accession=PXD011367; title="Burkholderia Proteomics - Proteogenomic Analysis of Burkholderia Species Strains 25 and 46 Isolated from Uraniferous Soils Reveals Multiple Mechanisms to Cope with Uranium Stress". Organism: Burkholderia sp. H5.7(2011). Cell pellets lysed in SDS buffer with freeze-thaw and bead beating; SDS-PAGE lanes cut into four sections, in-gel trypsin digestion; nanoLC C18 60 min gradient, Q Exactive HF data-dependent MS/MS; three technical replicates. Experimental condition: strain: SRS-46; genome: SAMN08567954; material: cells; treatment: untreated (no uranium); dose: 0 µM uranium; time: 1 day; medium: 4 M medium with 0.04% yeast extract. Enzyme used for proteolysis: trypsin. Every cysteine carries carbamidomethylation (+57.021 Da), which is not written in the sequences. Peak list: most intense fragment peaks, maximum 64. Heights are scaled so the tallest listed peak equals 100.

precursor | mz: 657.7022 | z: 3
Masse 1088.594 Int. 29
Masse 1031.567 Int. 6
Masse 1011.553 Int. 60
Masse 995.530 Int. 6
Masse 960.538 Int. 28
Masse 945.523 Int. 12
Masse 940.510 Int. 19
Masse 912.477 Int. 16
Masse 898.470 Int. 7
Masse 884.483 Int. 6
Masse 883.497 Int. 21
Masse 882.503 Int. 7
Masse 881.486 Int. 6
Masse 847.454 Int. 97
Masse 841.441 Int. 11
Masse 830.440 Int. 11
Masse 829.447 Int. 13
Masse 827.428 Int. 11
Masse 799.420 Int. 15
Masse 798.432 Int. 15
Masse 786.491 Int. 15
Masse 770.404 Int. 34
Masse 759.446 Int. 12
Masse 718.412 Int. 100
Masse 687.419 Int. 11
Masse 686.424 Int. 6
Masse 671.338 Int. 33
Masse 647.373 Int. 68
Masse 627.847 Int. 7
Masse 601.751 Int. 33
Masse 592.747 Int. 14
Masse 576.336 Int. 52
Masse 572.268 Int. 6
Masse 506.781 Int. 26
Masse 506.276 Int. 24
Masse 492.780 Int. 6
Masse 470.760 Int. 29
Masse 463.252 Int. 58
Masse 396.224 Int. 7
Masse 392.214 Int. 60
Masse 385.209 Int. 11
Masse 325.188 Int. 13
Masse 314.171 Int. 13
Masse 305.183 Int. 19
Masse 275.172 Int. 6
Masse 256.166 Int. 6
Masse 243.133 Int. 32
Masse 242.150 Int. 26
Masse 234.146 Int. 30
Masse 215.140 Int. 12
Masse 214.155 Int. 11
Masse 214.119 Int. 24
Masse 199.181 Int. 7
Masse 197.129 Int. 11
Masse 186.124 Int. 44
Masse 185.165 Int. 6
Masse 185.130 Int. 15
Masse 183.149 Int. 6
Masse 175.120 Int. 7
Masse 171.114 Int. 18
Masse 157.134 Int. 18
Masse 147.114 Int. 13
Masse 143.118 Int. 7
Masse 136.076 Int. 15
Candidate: NVDKDVVLGALEAALASASK
Est. probability: 99%
Molecular formula: C85H147N23O30
Theoretical neutral mass: 1970.0684 Da
Explained intensity: 77%
Bond coverage: 16 of 19
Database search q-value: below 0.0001
Neutral mass: 1970.085 Da
Residues the ladder does not order: N1-V2, D3-D5
Fragment ions: [(143.118, "int LG-CO"), (147.114, "y1"), (157.134, "int AL-CO"), (171.114, "int LG"), (185.130, "int AL"), (186.124, "a2"), (214.119, "b2"), (215.140, "int LE-CO"), (234.146, "y2"), (242.150, "int LGA"), (243.133, "int LE"), (256.166, "int AAL"), (305.183, "y3"), (314.171, "int DVV"), (385.209, "int ALEA"), (392.214, "y4"), (463.252, "y5"), (470.760, "b9^2"), (506.276, "b10^2"), (506.781, "b10^2 isotope"), (572.268, "b5"), (576.336, "y6"), (647.373, "y7"), (671.338, "b6"), (718.412, "y8"), (770.404, "b7"), (829.447, "y9-H2O"), (847.454, "y9"), (883.497, "b8"), (940.510, "b9"), (960.538, "y10"), (1011.553, "b10"), (1031.567, "y11"), (1088.594, "y12")]